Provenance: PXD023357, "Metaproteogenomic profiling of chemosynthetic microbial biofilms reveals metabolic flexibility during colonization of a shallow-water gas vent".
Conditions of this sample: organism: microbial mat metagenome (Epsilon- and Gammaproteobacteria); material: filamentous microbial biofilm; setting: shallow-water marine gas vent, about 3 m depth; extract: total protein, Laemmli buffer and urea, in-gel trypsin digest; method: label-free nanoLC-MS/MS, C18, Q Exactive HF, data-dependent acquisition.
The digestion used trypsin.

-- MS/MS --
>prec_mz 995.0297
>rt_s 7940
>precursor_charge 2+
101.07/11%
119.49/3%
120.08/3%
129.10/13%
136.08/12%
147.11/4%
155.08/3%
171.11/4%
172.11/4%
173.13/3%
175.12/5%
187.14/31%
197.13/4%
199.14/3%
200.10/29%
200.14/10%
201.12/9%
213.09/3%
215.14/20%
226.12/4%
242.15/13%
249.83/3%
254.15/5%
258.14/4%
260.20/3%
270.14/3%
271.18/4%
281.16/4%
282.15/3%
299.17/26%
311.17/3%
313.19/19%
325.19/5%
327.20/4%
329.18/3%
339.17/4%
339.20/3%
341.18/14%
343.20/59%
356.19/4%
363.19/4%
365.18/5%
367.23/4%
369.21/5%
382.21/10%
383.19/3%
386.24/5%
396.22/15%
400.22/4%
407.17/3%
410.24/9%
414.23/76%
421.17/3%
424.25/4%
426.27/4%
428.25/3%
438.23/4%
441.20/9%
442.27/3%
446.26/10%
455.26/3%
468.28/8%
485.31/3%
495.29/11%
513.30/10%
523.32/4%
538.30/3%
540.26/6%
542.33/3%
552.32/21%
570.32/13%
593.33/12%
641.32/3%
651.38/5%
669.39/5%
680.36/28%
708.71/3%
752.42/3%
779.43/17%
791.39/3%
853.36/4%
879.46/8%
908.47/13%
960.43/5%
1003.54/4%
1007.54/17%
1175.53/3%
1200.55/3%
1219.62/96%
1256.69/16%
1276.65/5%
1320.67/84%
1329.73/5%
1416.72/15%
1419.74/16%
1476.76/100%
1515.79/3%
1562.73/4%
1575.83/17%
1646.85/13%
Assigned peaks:
ion	m/z
y1+	147.11
y2+	260.20
y4+	446.26
y5+	593.33
y6+	680.36
y7+	779.43
y8+	908.47
y9+	1007.54
y11+	1219.62
y12+	1320.67
y13+	1419.74
y14+	1476.76
y15+	1575.83
y16+	1646.85
b2+	215.14
b3+	343.20
b4+	414.23
b5+	513.30
b6+	570.32
b7+	669.39
y1-H2O+	129.10
y4-H2O+	428.25
b2-H2O+	197.13
b3-H2O+	325.19
b4-H2O+	396.22
b5-H2O+	495.29
b6-H2O+	552.32
b7-H2O+	651.38
a2+	187.14
a4+	386.24
a5+	485.31
a6+	542.33
internal AV	171.11
internal QA-CO	172.11
internal VT-CO	173.13
internal QA	200.10
internal VT	201.12
internal PD	213.09
internal IQ	242.15
internal GVT	258.14
internal QAV	299.17
internal IQA	313.19
internal AVGV	327.20
internal QAVG	356.19
internal SFGE	421.17
internal PDVE	441.20
internal PDVEV	540.26
imm Q	101.07
imm F	120.08
Plausible peptides:
1. TIQAVGVTPDVEVSFGEIK - almost certain, 99%
Molecular formula: C89H145N21O30 | Bond coverage: 15 of 18 | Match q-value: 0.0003 | Neutral mass: 1988.045 Da | Order not shown by the fragments: T1-I2, P9-D10, G16-E17